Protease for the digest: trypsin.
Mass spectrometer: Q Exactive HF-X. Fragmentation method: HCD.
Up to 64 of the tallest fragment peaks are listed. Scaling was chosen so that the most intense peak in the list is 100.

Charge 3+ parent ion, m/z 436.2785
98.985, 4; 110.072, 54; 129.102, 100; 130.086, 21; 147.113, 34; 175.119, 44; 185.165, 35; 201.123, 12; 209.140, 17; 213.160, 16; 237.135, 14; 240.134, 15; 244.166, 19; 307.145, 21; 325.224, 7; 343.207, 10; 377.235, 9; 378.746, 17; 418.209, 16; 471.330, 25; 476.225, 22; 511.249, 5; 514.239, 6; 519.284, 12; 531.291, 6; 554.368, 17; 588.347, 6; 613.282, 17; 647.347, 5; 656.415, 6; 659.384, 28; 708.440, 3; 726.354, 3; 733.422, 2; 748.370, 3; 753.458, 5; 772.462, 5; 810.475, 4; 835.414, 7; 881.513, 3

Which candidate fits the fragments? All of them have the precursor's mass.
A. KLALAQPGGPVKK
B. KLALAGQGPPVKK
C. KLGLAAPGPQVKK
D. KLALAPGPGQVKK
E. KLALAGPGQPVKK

Choose E, KLALAGPGQPVKK.

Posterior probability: 0.99
Assignments:
129.102 y1-H2O
130.086 y1-NH3
147.113 y1
377.235 y7^2
471.330 y4
554.368 b6
656.415 y6
708.440 b8
753.458 y7
810.475 y8
881.513 y9